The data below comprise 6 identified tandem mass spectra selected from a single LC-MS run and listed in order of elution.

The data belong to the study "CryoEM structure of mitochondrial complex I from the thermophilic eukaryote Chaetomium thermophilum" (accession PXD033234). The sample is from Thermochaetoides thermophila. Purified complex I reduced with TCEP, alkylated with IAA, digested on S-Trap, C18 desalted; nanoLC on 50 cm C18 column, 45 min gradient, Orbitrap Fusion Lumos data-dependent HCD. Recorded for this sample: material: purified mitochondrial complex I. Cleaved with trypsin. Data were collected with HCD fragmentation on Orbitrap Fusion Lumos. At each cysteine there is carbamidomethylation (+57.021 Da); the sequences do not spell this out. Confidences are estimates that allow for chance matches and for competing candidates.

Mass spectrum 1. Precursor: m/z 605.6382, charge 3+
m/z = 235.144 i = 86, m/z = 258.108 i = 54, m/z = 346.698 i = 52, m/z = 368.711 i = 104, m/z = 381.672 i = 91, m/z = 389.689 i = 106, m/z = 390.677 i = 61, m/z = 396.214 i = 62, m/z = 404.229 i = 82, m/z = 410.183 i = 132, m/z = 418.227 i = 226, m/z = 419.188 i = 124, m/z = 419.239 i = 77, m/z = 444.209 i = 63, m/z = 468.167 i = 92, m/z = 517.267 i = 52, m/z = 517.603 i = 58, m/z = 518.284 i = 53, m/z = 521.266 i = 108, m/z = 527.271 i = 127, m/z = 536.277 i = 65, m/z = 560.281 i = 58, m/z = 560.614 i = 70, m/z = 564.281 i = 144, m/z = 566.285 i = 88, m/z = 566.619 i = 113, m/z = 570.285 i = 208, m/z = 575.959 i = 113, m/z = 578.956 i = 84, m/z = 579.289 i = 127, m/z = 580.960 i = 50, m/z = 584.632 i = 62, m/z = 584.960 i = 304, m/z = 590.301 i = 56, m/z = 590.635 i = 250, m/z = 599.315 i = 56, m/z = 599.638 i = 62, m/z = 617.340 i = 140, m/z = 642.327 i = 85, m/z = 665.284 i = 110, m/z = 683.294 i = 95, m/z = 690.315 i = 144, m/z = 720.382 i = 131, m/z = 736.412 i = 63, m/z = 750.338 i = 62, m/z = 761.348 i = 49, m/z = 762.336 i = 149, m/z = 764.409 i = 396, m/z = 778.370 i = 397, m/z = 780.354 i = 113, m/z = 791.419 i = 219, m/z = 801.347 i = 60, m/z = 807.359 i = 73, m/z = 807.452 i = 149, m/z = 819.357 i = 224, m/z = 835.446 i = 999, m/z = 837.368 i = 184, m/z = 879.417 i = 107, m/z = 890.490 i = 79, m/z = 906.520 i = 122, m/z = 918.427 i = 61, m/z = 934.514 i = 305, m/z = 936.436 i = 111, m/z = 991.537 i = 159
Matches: {"YVRPTFAVTPSKPAQE plus an aluminium ion in place of three protons (+23.958 Da), site not determined": 0.90}
Protein match: NADH dehydrogenase [ubiquinone] 1 alpha subcomplex subunit 13 (CTHT_0049240, G0SB83); Organism: Chaetomium thermophilum
Fragment annotation:
- b7, 835.446
- b6, 764.409
- b8, 934.514
- b7²⁺, 418.227
- y7-H2O, 762.336
- a7, 807.452
- b5, 617.340
- a8, 906.520
- y6-H2O, 665.284
- y6, 683.294
- y4, 468.167
- y7-H2O²⁺, 381.672
- a2, 235.144
- b3, 419.239
- a6, 736.412
- prec-H2O³⁺, 599.638
- y7²⁺, 390.677
- b9²⁺, 518.284

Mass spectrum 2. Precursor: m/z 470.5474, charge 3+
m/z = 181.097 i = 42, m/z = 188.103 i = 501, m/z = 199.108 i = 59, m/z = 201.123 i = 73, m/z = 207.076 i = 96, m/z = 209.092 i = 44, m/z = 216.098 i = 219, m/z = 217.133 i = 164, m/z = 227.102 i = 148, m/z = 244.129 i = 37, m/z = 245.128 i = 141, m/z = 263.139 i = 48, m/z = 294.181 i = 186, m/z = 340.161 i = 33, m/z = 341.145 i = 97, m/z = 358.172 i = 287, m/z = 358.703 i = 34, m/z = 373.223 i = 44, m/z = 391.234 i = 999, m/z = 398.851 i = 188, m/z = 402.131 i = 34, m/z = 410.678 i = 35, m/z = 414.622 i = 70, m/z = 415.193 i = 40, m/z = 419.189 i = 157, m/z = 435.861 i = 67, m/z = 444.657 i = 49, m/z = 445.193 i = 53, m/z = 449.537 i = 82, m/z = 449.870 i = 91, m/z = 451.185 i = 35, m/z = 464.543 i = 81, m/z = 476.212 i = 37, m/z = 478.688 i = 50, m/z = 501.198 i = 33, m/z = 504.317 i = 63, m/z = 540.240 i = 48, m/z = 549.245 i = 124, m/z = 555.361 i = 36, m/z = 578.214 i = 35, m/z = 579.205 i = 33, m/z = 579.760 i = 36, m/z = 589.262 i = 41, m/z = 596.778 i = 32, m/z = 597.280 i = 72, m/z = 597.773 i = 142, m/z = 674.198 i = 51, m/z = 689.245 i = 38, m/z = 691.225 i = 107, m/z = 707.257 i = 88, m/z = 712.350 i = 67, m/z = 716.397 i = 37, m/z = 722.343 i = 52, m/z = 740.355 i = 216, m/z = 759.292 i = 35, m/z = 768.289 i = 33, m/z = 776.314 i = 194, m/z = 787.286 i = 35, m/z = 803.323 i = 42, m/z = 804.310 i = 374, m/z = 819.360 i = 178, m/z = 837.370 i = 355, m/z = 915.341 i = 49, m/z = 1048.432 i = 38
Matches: {"NTPENNPDIPFK + an aluminium ion in place of three protons (+23.958 Da) (site open)": 0.90}
Protein match: Uncharacterized protein (CTHT_0052320, G0SDM6); Organism: Chaetomium thermophilum
Fragment annotation:
- y3, 391.234
- a2, 188.103
- y7-NH3, 837.370
- b2, 216.098
- y6, 740.355
- y10³⁺, 398.851
- y2, 294.181
- internal PF-CO, 217.133
- y7-NH3²⁺, 419.189
- internal PE, 227.102
- y10²⁺, 597.773
- internal PF, 245.128
- y9²⁺, 549.245
- internal PENNPD[Cation:Al], 691.225
- internal PEN, 341.145
- prec-H2O³⁺, 464.543
- y4, 504.317
- internal TP, 199.108
- y6-H2O, 722.343
- y9-H2O²⁺, 540.240
- y3-H2O, 373.223
- internal PE-H2O, 209.092
- internal TP-H2O, 181.097
- y10-NH3²⁺, 589.262
- y8-NH3²⁺, 476.212

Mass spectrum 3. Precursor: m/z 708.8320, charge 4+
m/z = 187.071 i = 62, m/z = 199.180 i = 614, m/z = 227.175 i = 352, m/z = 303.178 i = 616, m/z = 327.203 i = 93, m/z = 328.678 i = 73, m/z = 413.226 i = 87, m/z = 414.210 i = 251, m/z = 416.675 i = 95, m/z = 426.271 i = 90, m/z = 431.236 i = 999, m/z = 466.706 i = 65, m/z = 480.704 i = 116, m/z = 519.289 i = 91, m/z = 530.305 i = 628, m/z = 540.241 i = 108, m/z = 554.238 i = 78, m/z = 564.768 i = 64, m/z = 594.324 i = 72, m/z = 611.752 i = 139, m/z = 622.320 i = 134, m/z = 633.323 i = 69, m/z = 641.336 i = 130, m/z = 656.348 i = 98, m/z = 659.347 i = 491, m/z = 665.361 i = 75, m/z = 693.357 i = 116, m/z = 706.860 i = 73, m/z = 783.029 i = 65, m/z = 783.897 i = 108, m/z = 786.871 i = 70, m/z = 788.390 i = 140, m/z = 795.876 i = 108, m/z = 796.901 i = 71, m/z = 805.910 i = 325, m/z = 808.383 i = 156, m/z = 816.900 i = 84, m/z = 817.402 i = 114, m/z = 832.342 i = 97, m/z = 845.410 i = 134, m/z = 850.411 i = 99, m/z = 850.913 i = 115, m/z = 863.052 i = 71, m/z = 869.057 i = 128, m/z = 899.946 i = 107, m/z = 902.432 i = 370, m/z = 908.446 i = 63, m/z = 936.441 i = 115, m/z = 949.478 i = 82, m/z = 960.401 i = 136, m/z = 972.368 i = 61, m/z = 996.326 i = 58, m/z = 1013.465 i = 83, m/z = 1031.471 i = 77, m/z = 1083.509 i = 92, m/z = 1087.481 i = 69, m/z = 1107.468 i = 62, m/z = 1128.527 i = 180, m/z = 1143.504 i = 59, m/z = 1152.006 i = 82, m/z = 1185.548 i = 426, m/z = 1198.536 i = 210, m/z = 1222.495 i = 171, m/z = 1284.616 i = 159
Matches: {"LLEEHADQFDPTKVGPEGGEEVQGAR plus an aluminium ion in place of three protons (+23.958 Da), site not determined": 0.90}
Protein match: NADH-ubiquinone oxidoreductase-like protein (CTHT_0029890, G0S8H4); Organism: Chaetomium thermophilum
Fragment annotation:
- y4, 431.236
- y5, 530.305
- y3, 303.178
- a2, 199.180
- y6, 659.347
- y12, 1185.548
- y9, 902.432
- b2, 227.175
- y16²⁺, 805.910
- y4-NH3, 414.210
- y11, 1128.527
- b10, 1222.495
- y13, 1284.616
- y7, 788.390
- b10²⁺, 611.752
- b8, 960.401
- y8, 845.410
- b5, 622.320
- y6-H2O, 641.336
- b8²⁺, 480.704
- b6, 693.357
- b7, 832.342
- b7²⁺, 416.675
- internal PTK, 327.203
- internal PTKV, 426.271
- y4-H2O, 413.226
- y10-H2O, 1013.465
- b21²⁺, 1152.006
- b9²⁺, 554.238
- y10, 1031.471
- a6, 665.361
- y14²⁺, 706.860
- a5, 594.324
- b24³⁺, 863.052
- y16-H2O²⁺, 796.901
- b20²⁺, 1087.481
- y11²⁺, 564.768
- internal EG, 187.071
- b9, 1107.468

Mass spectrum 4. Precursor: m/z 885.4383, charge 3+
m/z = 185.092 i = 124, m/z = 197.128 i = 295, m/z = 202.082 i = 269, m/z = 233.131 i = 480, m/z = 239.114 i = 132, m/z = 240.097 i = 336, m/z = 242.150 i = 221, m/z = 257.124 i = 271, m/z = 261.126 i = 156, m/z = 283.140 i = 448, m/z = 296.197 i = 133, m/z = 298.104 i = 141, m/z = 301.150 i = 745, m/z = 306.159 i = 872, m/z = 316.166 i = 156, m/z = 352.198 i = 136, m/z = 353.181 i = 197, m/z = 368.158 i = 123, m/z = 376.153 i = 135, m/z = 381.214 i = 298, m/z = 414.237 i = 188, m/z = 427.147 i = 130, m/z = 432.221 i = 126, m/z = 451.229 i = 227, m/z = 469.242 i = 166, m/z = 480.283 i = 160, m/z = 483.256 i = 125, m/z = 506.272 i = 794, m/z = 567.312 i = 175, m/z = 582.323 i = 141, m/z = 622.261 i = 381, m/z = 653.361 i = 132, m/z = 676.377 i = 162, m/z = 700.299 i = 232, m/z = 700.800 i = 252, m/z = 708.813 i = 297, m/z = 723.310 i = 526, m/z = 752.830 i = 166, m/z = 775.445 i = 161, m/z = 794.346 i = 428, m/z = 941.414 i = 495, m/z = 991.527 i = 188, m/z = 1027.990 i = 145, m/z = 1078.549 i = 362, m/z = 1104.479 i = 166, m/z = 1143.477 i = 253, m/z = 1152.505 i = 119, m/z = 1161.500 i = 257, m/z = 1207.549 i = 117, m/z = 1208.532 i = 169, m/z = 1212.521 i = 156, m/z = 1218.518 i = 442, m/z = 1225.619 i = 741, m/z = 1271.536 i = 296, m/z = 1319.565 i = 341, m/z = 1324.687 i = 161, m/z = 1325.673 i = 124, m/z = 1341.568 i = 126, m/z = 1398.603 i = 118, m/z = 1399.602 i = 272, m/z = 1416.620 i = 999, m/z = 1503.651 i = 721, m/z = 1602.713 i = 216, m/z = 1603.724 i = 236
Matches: {"NSVISVAPSPVVSPTGGYFATGSGDMR with an M+1 precursor": 0.99}
Backbone bonds with an ion: 15 of 26; Protein match: Putative transcriptional repressor protein (CTHT_0070220, G0SHJ3); Organism: Chaetomium thermophilum; Order not fixed by the main ion series: N1-S2, S5-V11, G22-D25, M26-R27
Fragment annotation:
- y14, 1416.620
- y2, 306.159
- b3, 301.150
- y15, 1503.651
- y7, 723.310
- y9, 941.414
- b3-H2O, 283.140
- y12, 1218.518
- y8, 794.346
- y6, 622.261
- y13, 1319.565
- internal PSPV, 381.214
- y14²⁺, 708.813
- internal PV, 197.128
- y14-NH3, 1399.602
- b2, 202.082
- y11, 1161.500
- y11-H2O, 1143.477
- y14-NH3²⁺ isotope, 700.800
- y16 isotope, 1603.724
- y14-NH3²⁺, 700.299
- y16, 1602.713
- internal APSP, 353.181
- b4, 414.237
- internal PSPVVS, 567.312
- y10, 1104.479
- internal PSPVV, 480.283
- b6-H2O, 582.323
- internal PVV, 296.197
- b7-H2O, 653.361
- b5-H2O, 483.256
- internal PS, 185.092
- internal GYF, 368.158
- y14-H2O, 1398.603

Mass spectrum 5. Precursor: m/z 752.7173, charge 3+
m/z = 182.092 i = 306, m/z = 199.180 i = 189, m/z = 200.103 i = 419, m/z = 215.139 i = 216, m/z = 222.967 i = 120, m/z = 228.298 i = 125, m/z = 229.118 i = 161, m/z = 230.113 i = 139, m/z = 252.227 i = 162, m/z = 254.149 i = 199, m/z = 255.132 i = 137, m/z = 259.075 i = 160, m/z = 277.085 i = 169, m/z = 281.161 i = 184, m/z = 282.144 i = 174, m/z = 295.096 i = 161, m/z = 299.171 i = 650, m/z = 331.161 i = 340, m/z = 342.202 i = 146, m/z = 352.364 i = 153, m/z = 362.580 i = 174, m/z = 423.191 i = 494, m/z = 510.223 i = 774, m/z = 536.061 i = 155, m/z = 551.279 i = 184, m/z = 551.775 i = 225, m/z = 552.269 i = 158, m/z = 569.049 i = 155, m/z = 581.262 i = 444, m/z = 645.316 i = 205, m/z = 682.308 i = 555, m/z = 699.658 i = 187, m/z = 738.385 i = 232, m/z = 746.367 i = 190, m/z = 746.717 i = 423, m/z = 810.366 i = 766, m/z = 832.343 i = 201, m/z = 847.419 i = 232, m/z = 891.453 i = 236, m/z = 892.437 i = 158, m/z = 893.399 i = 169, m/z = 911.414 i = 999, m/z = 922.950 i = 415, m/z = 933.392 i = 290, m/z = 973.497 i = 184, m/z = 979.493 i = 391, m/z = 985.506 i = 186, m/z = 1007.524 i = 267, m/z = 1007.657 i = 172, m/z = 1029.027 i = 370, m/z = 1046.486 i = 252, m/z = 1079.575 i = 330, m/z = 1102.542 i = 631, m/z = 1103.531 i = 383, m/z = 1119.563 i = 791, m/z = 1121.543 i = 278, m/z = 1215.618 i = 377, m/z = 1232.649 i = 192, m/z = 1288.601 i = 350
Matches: {"QAVITNELVEIITGATASKEM[Oxidation] plus a sodium ion in place of a proton (+21.982 Da), site not determined": 0.90}
Protein match: ATP synthase subunit gamma (CTHT_0057740, G0SCM3); Organism: Chaetomium thermophilum
Fragment annotation:
- y9, 911.414
- b10, 1119.563
- y4, 510.223
- y8, 810.366
- b3, 299.171
- b10-NH3, 1102.542
- y6, 682.308
- y3, 423.191
- y5, 581.262
- prec-H2O³⁺, 746.717
- b2, 200.103
- y17²⁺, 922.950
- y18²⁺, 979.493
- b11-NH3, 1215.618
- y19²⁺, 1029.027
- y12, 1288.601
- internal TGAT, 331.161
- b2-H2O, 182.092
- y9-CH4SO, 847.419
- internal IT, 215.139
- b11, 1232.649
- y8-CH4SO, 746.367
- b3-H2O, 281.161
- b3-NH3, 282.144
- y2-H2O, 277.085
- y9-H2O, 893.399
- y2, 295.096
- internal ELV, 342.202
- internal TGA, 230.113

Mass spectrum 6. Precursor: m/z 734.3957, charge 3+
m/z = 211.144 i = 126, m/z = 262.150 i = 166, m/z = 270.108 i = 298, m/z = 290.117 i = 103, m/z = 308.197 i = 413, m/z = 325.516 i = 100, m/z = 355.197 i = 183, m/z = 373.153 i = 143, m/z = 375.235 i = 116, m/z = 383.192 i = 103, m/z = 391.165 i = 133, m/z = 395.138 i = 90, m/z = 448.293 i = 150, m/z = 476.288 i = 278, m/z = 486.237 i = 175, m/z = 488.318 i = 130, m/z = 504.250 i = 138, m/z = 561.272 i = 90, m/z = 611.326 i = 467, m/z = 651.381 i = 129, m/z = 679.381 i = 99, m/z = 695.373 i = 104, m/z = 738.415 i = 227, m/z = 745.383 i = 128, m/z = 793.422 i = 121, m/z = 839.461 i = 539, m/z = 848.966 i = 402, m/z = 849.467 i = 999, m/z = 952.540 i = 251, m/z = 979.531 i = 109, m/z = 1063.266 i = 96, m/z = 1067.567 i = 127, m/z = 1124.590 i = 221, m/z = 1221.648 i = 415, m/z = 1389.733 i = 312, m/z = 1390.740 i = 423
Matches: {"TGMTLPPLPAPGDITSYLLSR with an M+1 precursor": 0.99}
Backbone bonds with an ion: 14 of 20; Protein match: Peroxisomal membrane protein PEX16 (CTHT_0011200, G0S0T8); Organism: Chaetomium thermophilum; Order not fixed by the main ion series: T1-M3, P6-L8, P9-A10, S20-R21
Fragment annotation:
- y16²⁺ isotope, 849.467
- y7, 839.461
- y11²⁺, 611.326
- y13 isotope, 1390.740
- y11, 1221.648
- internal LPP, 308.197
- y16²⁺, 848.966
- y13, 1389.733
- internal PGD, 270.108
- internal PPLPA, 476.288
- y8, 952.540
- y6, 738.415
- y10, 1124.590
- b5-H2O, 486.237
- y2, 262.150
- b4-H2O, 373.153
- b5, 504.250
- b4, 391.165
- y4, 488.318
- y5, 651.381
- y9, 1067.567
- internal LP, 211.144
- b8-H2O, 793.422
- y3, 375.235
- b10, 979.531
- y13²⁺, 695.373
- b3, 290.117
- internal PGDI, 383.192